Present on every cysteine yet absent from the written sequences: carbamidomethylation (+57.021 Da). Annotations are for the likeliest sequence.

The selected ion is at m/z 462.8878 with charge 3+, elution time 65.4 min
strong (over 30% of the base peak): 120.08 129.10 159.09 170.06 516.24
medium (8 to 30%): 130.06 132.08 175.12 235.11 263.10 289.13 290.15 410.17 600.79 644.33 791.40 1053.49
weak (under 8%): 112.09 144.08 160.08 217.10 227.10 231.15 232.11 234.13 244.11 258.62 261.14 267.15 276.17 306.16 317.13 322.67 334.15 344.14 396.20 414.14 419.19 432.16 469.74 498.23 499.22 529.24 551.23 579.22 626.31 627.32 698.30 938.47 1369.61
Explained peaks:
  516.24 y4
  120.08 Imm-F
  159.09 Imm-W
  644.33 y5
  791.40 y6
  175.12 y1
  290.15 y2
  1053.49 y8
  263.10 internal FD
  235.11 internal FD-CO
  600.79 y9^2+
  410.17 internal FDF
  276.17 internal FK
  258.62 y4^2+
  306.16 a2
  469.74 y7^2+
  419.19 y3
  322.67 y5^2+
  938.47 y7
  499.22 y4-NH3
  396.20 y6^2+
  227.10 internal PE
  112.09 Imm-R-NH3
  498.23 y4-H2O
  334.15 b2
Hits:
1) WFDFFKPEDR: 0.99
Molecular formula: C68H87N15O17
Backbone bonds with an ion: 9 of 9
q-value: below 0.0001
Species: Sordaria macrospora
Residues whose order the peaks leave open: none

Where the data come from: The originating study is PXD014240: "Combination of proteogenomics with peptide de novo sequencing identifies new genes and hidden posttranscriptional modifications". The sample material stems from Sordaria macrospora. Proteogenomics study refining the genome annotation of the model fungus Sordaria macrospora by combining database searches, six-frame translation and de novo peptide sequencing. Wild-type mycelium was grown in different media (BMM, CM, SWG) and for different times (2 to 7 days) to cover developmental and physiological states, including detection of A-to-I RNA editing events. Experimental condition: strain: R19027 (wild type); genotype: wild type; genome: PRJNA391581; material: mycelium; time: 7 days; medium: BMM liquid medium; method: trypsin digestion, pH 8. Peptides were generated by digestion with trypsin.